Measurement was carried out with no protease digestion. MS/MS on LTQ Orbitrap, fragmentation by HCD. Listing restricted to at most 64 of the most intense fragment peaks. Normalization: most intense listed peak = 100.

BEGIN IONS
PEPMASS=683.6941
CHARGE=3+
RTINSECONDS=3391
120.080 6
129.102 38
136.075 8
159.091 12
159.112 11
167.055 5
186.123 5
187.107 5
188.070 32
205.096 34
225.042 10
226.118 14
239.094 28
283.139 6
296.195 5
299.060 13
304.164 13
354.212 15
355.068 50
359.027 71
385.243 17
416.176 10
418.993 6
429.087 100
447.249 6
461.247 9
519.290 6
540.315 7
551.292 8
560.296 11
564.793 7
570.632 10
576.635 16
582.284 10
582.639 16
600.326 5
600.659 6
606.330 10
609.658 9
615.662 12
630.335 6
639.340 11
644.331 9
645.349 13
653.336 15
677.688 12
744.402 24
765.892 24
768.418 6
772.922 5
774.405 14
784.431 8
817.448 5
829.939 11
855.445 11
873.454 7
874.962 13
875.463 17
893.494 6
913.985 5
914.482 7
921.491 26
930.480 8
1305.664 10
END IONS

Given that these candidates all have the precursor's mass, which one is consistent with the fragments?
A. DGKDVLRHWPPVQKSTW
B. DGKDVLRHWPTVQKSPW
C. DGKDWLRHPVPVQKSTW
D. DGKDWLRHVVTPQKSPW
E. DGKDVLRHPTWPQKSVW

E

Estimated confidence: 99%
Peak labels: 205.10 (y1), 304.16 (y2), 519.29 (y4), 744.40 (y6), 930.48 (y7), 564.79 (y9 2+), 817.45 (y13 2+), 874.96 (y14 2+), 645.35 (y16 3+), 416.18 (b4), 784.43 (b7), 921.49 (b8), 461.25 (b8 2+), 560.30 (b10 2+), 1305.66 (b11), 653.34 (b11 2+), 765.89 (b13 2+), 829.94 (b14 2+), 873.45 (b15 2+), 283.14 (b3-H2O), 551.29 (b10-H2O 2+), 644.33 (b11-H2O 2+), 913.99 (b16-H2O 2+), 914.48 (b16-NH3 2+), 893.49 (a8), 677.69 (p-H2O 3+), 354.21 (int. PQK), 540.32 (int. PQKSV), 159.09 (imm. W), 875.46 (y14 2+ M+1)